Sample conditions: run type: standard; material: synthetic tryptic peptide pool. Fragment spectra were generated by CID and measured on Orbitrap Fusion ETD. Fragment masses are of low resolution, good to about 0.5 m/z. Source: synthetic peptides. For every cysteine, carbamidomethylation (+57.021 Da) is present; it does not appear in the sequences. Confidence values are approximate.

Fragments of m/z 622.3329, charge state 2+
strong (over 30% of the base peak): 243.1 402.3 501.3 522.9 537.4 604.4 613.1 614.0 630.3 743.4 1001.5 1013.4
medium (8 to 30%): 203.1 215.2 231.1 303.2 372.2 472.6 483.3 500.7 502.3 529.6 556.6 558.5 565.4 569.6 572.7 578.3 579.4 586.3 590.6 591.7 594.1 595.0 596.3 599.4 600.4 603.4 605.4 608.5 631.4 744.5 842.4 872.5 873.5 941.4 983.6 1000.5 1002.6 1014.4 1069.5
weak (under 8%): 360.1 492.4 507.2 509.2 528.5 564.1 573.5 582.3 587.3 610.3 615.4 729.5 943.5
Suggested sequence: EEIEIEVVQR 90%; EIEEIEVVQR 5%
Two adjacent residues could be the other way round.
Modified residues: none
Formula: C53H90N14O20
Precursor error: +4.6 ppm
Bond coverage: 7 of 9
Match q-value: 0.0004
Observed mass: 1242.651 Da
Specificity: one end was not made by the enzyme
Ions assigned, assuming the first: 303.2 [y2]; 402.3 [y3]; 501.3 [y4]; 630.3 [y5]; 743.4 [y6]; 872.5 [y7]; 842.4 [b7]; 941.4 [b8]; 1069.5 [b9]; 596.3 [b5-H2O]; 231.1 [a2]; 586.3 [a5]; 372.2 [b3 or y6++]; 483.3 [y4-H2O or b4-H2O]; 613.1 [parent-H2O++]; 502.3 [y4 iso1]; 631.4 [y5 iso1]; 744.5 [y6 iso1]; 873.5 [y7 iso1]